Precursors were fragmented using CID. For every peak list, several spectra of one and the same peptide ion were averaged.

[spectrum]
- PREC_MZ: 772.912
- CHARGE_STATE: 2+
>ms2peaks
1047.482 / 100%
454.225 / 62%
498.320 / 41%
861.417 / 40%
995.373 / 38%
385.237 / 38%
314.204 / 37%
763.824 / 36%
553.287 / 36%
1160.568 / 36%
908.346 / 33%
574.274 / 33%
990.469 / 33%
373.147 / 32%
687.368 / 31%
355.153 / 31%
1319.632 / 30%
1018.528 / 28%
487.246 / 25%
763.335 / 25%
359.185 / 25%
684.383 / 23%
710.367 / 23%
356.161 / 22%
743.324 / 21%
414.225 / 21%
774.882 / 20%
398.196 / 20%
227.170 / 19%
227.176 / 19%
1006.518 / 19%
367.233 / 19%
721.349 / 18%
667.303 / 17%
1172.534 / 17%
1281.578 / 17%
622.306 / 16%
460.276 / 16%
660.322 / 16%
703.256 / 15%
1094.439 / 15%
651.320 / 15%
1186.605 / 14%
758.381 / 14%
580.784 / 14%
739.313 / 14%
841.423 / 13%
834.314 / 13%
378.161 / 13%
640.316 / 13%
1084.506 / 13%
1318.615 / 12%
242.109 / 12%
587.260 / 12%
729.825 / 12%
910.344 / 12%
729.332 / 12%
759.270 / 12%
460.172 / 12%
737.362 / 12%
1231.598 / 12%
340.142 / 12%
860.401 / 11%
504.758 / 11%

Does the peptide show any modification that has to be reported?
No, none to report.

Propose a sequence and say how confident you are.
LLSALGESSISGAPDK - very strong, 99%

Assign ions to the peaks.
359.185 (y3); 487.246 (y5); 574.274 (y6); 687.368 (y7); 861.417 (y9); 990.469 (y10); 1047.482 (y11); 1160.568 (y12); 580.784 (y12++); 1231.598 (y13); 1318.615 (y14); 227.176 (b2); 314.204 (b3); 385.237 (b4); 498.320 (b5); 684.383 (b7); 1186.605 (b13); 651.320 (y14-NH3++); 367.233 (b4-H2O)

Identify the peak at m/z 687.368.
At m/z 687.368 the ion is y7, which denotes the last 7 residues (ISGAPDK), charge 1+.

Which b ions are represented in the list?
b2, b3, b4, b5, b7 and b13.

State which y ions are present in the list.
y3, y5, y6, y7, y9, y10, y11, y12, y13 and y14.